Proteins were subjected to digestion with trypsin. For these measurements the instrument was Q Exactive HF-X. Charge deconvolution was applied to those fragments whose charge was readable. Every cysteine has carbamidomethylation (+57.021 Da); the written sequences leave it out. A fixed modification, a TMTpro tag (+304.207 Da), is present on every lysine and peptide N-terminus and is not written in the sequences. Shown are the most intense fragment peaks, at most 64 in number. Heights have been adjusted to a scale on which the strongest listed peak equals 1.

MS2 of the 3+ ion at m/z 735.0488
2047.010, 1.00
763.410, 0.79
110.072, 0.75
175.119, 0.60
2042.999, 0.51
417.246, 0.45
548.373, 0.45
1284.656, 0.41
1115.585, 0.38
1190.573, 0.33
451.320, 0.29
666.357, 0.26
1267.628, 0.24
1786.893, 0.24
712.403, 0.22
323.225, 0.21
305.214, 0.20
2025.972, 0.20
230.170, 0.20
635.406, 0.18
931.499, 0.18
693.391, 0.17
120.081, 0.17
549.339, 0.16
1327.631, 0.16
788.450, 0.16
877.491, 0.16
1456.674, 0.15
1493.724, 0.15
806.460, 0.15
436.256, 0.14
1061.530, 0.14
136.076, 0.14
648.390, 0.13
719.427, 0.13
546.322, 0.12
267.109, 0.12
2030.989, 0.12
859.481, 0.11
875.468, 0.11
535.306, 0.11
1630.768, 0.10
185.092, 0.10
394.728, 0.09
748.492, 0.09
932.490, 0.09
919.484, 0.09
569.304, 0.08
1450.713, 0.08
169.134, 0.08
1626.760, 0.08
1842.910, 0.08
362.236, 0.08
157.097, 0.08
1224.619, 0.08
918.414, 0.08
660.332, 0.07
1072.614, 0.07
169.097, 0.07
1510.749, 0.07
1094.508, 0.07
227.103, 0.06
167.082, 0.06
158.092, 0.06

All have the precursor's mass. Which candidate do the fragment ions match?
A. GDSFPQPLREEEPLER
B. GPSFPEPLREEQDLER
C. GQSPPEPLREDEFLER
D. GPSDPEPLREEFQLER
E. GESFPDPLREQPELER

Final answer: B, GPSFPEPLREEQDLER.

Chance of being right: 99%
Annotated peaks: 763.410 is b11-H2O²⁺, 175.119 is y1, 417.246 is y3, 1284.656 is y10, 1267.628 is y10-NH3, 1786.893 is b13, 305.214 is cleaved tag, 693.391 is b4, 120.081 is F immonium, 1493.724 is y12-NH3, 546.322 is b3, 919.484 is b6, 362.236 is b1, 918.414 is y7, 660.332 is y5, 1510.749 is y12, 158.092 is y1-NH3